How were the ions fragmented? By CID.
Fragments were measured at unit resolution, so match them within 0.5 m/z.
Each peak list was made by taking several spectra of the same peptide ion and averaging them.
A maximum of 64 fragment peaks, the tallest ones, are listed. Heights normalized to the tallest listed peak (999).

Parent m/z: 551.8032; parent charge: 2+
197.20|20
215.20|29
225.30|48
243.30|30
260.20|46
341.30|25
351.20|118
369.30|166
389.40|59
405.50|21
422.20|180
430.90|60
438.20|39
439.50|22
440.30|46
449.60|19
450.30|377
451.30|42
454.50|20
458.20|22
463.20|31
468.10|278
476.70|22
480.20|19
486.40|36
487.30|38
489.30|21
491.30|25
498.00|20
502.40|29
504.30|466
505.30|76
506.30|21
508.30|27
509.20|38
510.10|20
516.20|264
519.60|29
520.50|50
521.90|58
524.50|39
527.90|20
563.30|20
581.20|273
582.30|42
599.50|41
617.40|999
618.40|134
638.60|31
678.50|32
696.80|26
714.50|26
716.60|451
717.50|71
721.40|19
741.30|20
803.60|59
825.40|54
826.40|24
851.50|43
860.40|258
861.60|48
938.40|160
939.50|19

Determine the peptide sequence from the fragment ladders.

Precursor: m/z 551.8032; charge: 2+; neutral mass: 1101.592 Da.

y series (read from the C-terminus; start 19.018, water plus a proton):
y2 260.20: +241.18 = tentatively K/Q + L/I, order unknown
y3 389.40: +129.20 = E
y4 504.30: +114.90 = D
y5 617.40: +113.10 = L/I
y6 716.60: +99.20 = V
y7 803.60: +87.00 = S
y8 860.40: +56.80 = G
From the last y ion to the intact peptide (MH+): 242.20 = tentatively E + L/I, or K/Q + N, order unknown

Reading, N- to C-terminus: (242.20 Da)GSVLDE(241.18 Da) (unresolved stretches are given as masses). I and L are not distinguished.

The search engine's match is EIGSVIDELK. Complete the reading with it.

EI weighs 242.127, for the gap of 242.20.
LK weighs 241.179, for the gap of 241.18.
The whole peptide comes to 1101.592 Da, against 1101.592 measured.

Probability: 99%
Peak annotations: a2 215.20 | b2-H2O 225.30 | y2 260.20 | b4-H2O 369.30 | y3 389.40 | b5-H2O 468.10 | y4 504.30 | y4 isotope 505.30 | b6-H2O 581.20 | b6-H2O isotope 582.30 | y5 617.40 | y5 isotope 618.40 | b7 714.50 | y6 716.60 | y6 isotope 717.50 | y7 803.60 | b8-H2O 825.40 | b8-H2O isotope 826.40 | y8 860.40 | y8 isotope 861.60 | b9-H2O 938.40 | b9-H2O isotope 939.50